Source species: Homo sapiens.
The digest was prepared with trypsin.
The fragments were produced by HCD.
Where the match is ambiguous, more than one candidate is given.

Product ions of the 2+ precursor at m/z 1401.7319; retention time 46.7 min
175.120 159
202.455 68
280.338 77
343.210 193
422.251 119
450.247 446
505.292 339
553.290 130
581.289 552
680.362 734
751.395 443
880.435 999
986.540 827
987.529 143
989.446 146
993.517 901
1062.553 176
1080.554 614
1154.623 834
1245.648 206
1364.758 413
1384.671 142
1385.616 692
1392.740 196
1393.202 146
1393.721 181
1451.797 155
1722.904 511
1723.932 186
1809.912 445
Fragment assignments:
ion	m/z
y1	175.120
y3	343.210
a4	422.251
b4	450.247
a5	553.290
b5	581.289
b6	680.362
b7	751.395
b8	880.435
y10	986.540
b9	993.517
b10-18	1062.553
b10	1080.554
y12	1154.623
y25^2+	1245.648
y14	1364.758
p-18^2+	1392.740
p-17^2+	1393.202
y15	1451.797
y18	1722.904
y19	1809.912
Putative IDs:
  LQAHMVAEISPSSSPLPAPGSLTSTPAR, probability 0.99
Modified residues: none
Formula: C121H200N34O40S
Intensity explained: 82%
Backbone bonds with an ion: 14 of 27
Source protein: SH3 and cysteine-rich domain-containing protein (STAC, Q99469)
Measured neutral mass: 2801.449 Da